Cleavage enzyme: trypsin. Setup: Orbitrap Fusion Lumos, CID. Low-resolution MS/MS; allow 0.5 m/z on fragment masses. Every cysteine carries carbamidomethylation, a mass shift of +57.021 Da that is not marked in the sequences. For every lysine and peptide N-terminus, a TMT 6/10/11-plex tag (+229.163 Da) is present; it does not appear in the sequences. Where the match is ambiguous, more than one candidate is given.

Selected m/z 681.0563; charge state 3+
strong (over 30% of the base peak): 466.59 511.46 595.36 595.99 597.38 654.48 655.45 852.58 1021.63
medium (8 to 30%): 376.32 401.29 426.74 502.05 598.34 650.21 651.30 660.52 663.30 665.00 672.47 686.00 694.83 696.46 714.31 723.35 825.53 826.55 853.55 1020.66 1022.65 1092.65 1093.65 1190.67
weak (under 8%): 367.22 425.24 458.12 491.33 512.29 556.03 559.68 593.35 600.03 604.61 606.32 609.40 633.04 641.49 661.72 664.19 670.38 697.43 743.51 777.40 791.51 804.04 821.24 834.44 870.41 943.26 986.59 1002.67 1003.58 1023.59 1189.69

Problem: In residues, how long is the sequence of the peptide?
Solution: Length: 17 residues.

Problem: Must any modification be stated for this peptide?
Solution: None.

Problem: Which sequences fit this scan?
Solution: EVPVPTPAPVEVPVPER [high]

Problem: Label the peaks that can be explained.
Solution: b5 2+ (376.32); y3 (401.29); b8-H2O 2+ (502.05); y9 2+ (511.46); y11 2+ (595.36); y5 (597.38); y5 M+1 (598.34); b10-H2O 2+ (600.03); b4 (654.48); b4 M+1 (655.45); y13 2+ (694.83); y6 (696.46); y6 M+1 (697.43); b12 2+ (723.35); b14 2+ (821.24); y7 (825.53); b6 (852.58); b6 M+1 (853.55); b8-H2O (1002.67); y9-H2O (1003.58); b8 (1020.66); y9 (1021.63); y9 M+1 (1022.65); y10 (1092.65); y11 (1189.69)

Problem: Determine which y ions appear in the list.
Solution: y3, y5, y6, y7, y9, y10, y11 and y13.